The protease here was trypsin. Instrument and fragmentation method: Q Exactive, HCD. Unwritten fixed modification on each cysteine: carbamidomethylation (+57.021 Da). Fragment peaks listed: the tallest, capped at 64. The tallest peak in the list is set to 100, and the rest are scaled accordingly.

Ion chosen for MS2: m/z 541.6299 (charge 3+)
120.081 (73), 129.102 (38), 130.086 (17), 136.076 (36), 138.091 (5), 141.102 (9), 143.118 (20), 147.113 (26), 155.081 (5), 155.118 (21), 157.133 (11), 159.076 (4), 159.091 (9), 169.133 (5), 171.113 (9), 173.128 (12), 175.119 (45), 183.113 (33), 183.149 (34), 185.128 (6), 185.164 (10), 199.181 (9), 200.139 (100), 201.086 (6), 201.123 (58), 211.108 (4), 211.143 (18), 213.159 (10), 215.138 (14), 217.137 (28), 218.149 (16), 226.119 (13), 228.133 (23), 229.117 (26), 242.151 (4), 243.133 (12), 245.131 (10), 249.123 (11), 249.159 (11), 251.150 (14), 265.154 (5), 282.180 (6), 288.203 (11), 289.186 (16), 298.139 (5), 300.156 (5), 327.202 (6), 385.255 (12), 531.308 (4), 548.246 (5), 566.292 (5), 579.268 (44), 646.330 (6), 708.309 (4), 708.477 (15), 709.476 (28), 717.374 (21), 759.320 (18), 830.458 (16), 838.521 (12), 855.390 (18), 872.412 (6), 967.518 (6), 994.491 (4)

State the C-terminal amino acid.
K (lysine).

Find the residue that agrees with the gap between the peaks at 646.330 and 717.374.
Here the gap is 71.044, a match for alanine (A) with its residue mass of 71.037.

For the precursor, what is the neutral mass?
Neutral mass = 3 × (m/z − 1.00728) = 1621.868 Da.

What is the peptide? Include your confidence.
* NLVESLHIADEIAAK (prob. 0.99)

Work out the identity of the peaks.
a2: 200.14
y2-NH3: 201.12
y1-H2O: 129.10
y1: 147.11
b2: 228.13
y7: 717.37
y1-NH3: 130.09
y8: 830.46
y3: 289.19
y2: 218.15
b3: 327.20
y6: 646.33
y9: 967.52
IAD internal: 300.16
y5: 531.31
b2-NH3: 211.11

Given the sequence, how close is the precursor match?
Calculated m/z 541.6298 implies an error of +0.2 ppm.